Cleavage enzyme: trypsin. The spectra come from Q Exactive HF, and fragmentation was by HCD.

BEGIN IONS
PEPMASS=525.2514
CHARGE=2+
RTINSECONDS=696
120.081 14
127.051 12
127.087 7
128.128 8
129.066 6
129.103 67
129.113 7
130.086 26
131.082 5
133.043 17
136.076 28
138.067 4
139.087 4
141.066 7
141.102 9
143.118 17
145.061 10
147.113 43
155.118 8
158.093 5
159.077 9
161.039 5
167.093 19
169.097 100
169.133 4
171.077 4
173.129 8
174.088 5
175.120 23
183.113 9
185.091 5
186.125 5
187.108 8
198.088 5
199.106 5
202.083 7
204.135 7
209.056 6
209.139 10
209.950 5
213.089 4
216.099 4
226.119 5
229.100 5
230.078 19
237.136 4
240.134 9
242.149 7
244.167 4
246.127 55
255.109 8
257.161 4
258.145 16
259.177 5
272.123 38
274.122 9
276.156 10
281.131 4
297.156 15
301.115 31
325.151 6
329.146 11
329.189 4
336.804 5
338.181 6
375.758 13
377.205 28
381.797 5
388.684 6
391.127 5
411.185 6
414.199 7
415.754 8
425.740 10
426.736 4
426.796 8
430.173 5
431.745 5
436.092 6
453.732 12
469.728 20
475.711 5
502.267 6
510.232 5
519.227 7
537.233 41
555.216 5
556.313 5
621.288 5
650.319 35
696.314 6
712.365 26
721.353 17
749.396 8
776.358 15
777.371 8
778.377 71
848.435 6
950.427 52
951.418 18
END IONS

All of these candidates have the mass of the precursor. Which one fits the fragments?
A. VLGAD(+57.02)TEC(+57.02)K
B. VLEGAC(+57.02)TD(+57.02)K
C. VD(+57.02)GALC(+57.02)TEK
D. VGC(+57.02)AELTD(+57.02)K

Option C: VD(+57.02)GALC(+57.02)TEK. Matching b and y ions: 4 for A, 3 for B, 11 for C and 3 for D.

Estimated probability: 90%
Fragment annotation: y1 at 147.113, y2 at 276.156, y3 at 377.205, y4 at 537.233, y5 at 650.319, y6 at 721.353, y7 at 778.377, y8 at 950.427, y8++ at 475.711, b2 at 272.123, b3 at 329.146, y1-H2O at 129.103, y1-NH3 at 130.086, y2-H2O at 258.145, y4-H2O at 519.227, GAL internal at 242.149, D(+57.02)GA internal at 301.115, C(+57.02)TE internal at 391.127, D(+57.02)GAL internal at 414.199, immonium C(cam) at 133.043